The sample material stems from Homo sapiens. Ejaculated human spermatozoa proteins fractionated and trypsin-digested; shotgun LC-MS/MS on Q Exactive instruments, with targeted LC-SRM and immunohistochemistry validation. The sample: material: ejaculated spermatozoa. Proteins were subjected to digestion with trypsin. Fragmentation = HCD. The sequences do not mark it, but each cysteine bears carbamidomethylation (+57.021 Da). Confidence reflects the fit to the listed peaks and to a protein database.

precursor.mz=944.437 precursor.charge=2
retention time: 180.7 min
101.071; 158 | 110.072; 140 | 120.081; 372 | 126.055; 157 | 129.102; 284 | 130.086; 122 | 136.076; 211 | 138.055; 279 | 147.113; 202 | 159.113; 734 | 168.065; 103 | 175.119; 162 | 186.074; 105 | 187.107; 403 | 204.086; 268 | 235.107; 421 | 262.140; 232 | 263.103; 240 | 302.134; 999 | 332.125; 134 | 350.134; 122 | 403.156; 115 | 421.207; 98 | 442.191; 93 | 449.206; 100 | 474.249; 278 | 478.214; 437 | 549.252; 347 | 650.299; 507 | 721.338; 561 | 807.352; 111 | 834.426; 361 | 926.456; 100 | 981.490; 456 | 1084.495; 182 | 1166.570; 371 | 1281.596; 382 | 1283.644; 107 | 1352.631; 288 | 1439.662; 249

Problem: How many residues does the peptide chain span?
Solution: 18 residues long.

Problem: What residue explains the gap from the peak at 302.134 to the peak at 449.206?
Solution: Observed 147.072, residue mass 147.068, matched to phenylalanine (F).

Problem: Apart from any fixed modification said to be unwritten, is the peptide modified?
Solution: No, nothing to report.

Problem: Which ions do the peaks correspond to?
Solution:
147.113  y1
262.140  y2
478.214  y4
549.252  y5
650.299  y6
721.338  y7
834.426  y8
981.490  y9
1166.570  y11
1281.596  y12
1352.631  y13
1439.662  y14
187.107  b2
302.134  b3
449.206  b4
129.102  y1-H2O
130.086  y1-NH3
159.113  a2
421.207  a4
235.107  int. FS
263.103  int. DF
332.125  int. DFS-H2O
350.134  int. DFS
101.071  immonium Q
120.081  immonium F

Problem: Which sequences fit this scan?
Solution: SVDFSADGQFLATASEDK
P(correct): 99%

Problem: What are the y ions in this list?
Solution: y1, y2, y4, y5, y6, y7, y8, y9, y11, y12, y13 and y14.

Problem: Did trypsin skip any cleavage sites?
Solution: Missed sites: 0.

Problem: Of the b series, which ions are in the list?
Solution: b2, b3 and b4.